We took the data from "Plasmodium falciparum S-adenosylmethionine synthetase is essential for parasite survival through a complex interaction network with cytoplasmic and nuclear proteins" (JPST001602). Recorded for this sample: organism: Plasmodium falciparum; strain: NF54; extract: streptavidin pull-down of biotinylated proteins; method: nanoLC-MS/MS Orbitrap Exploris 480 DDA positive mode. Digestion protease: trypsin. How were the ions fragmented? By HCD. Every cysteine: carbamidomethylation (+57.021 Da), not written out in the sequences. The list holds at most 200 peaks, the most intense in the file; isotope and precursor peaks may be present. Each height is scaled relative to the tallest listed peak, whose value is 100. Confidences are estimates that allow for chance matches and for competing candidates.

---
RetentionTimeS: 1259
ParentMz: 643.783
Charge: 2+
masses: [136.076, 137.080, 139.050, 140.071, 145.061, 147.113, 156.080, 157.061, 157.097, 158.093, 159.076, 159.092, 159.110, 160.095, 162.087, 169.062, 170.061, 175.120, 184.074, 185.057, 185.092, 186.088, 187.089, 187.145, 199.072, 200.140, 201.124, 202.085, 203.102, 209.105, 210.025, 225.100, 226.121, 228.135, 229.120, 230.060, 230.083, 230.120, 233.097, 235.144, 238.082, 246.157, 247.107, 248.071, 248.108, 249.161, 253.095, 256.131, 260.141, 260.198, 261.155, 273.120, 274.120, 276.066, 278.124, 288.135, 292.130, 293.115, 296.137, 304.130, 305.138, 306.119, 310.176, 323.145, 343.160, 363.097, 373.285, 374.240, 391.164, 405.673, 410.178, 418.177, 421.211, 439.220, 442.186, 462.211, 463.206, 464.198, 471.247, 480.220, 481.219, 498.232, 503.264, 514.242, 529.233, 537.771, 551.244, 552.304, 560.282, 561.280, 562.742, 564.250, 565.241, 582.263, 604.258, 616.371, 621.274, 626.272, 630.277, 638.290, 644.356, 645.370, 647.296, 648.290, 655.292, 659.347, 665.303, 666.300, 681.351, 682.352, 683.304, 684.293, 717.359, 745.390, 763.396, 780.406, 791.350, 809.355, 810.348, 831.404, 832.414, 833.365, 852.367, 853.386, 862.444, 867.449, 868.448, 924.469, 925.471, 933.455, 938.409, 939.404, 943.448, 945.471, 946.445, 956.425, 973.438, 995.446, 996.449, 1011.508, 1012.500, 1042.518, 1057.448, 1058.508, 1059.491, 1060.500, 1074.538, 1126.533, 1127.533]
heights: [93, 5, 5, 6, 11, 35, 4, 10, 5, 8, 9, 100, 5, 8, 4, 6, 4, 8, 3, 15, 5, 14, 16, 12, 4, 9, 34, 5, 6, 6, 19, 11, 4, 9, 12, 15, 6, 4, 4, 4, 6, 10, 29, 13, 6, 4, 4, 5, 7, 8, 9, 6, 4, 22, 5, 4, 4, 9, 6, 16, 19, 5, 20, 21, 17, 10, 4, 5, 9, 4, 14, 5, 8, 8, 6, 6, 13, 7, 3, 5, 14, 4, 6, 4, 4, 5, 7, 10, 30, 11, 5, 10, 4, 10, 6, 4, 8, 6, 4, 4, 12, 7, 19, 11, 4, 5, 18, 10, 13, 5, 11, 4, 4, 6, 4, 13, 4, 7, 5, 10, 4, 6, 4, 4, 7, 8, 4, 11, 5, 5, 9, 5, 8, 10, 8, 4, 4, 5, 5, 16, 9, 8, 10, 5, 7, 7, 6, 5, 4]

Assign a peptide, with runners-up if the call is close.
CDSGSVELEYK (prob. 99%)

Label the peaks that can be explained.
136.076 (imm Y) | 137.080 (imm Y M+1) | 147.113 (y1) | 248.071 (a2) | 276.066 (b2) | 310.176 (y2) | 363.097 (b3) | 421.211 (y3-H2O) | 439.220 (y3) | 471.247 (internal-VELE) | 552.304 (y4) | 681.351 (y5) | 682.352 (y5 M+1) | 763.396 (y6-NH3) | 867.449 (y7) | 868.448 (y7 M+1) | 924.469 (y8) | 925.471 (y8 M+1) | 1011.508 (y9) | 1126.533 (y10) | 1127.533 (y10 M+1)